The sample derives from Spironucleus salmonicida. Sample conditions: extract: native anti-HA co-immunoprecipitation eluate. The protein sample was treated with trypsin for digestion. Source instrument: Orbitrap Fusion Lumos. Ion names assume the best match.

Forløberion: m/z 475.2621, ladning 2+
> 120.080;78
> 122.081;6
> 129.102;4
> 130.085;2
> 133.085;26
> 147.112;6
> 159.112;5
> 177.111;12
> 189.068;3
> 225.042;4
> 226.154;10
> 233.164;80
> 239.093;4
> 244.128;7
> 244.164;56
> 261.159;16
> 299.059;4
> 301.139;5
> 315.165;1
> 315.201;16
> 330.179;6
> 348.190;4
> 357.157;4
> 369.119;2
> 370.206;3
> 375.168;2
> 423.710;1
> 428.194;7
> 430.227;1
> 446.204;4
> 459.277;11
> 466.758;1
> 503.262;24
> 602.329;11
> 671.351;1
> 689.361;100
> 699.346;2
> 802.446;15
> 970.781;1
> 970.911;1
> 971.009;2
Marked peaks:
- y1, 147.112
- y2, 244.164
- y3, 315.201
- y5, 503.262
- y6, 602.329
- y7, 689.361
- y8, 802.446
- b2, 261.159
- b3, 348.190
- y1-18, 129.102
- y1-17, 130.085
- y2-18, 226.154
- y7-18, 671.351
- b3-18, 330.179
- a2, 233.164
- int. GM, 189.068
- int. SVG, 244.128
- int. GMAP, 357.157
- int. SVGM, 375.168
- Imm-F, 120.080
Peptide call: FLSVGMAPK - confident
Modified residues: none | Elemental formula: C44H72N10O11S | Calculated mass: 948.5103 Da | Precursor error: -0.7 ppm | Bond coverage: 7 of 8 | Protein match: WD domain, G-beta repeat-containing protein (SS50377_15654, V6LJ57) | Stretches of unproven order: G5-M6